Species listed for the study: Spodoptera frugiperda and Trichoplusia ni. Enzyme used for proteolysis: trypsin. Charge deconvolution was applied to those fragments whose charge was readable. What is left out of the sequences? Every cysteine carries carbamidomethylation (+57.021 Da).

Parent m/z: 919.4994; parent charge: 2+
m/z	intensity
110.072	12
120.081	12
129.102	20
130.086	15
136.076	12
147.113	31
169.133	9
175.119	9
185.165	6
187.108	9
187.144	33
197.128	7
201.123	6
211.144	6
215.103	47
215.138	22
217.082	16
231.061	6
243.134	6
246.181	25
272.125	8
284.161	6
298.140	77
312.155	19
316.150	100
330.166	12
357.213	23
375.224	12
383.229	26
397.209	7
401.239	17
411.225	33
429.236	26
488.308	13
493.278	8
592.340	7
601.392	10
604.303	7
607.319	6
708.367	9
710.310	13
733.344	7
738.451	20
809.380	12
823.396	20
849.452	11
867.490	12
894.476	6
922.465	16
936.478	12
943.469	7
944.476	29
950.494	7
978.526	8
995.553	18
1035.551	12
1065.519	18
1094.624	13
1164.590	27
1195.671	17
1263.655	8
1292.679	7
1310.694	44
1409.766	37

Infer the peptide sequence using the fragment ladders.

For the precursor at m/z 919.4994 in charge state 2+, the neutral mass is 1836.984 Da.

Reading from the C-terminal end, the y series starts at water plus a proton (19.018):
y1 147.113: +128.095 = K
y2 246.181: +99.068 = V
y3 375.224: +129.043 = E
y4 488.308: +113.084 = L/I
y5 601.392: +113.084 = L/I
y6 738.451: +137.059 = H
y7 867.490: +129.039 = E
y8 995.553: +128.063 = Q
y9 1094.624: +99.071 = V
y10 1195.671: +101.047 = T
y11 1310.694: +115.023 = D
y12 1409.766: +99.072 = V
Difference between MH+ and the last y ion: 428.23 = a stretch that the mass alone does not identify

b series, reading in from the N-terminus, initial value a proton (1.007):
b2 215.103: +214.096 = tentatively D + V, order unknown
b3 316.150: +101.047 = T
b4 429.236: +113.086 = L/I

These steps get as far as [214.096 Da]TLVDTVQEHLLEVK, leaving the gaps open. Leu and Ile weigh the same, so both are written L.

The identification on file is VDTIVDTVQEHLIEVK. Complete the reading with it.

214.096 = VD (calculated 214.095)
The peptide's calculated mass is 1836.983 Da.

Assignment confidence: very high, 99%
Assignments: 110.072 immonium H, 129.102 y1-H2O+, 130.086 y1-NH3+, 147.113 y1+, 187.108 a2+, 187.144 int TI-CO, 197.128 int TI-H2O, 201.123 int TV, 215.103 b2+, 215.138 int TI, 217.082 int DT, 243.134 int IE, 246.181 y2+, 298.140 b3-H2O+, 312.155 int DTI-H2O, 316.150 b3+, 330.166 int DTI, 357.213 y3-H2O+, 375.224 y3+, 401.239 a4+, 411.225 b4-H2O+, 429.236 b4+, 488.308 y4+, 493.278 int EHLI, 601.392 y5+, 738.451 y6+, 867.490 y7+, 978.526 y8-NH3+, 995.553 y8+, 1094.624 y9+, 1195.671 y10+, 1292.679 y11-H2O+, 1310.694 y11+, 1409.766 y12+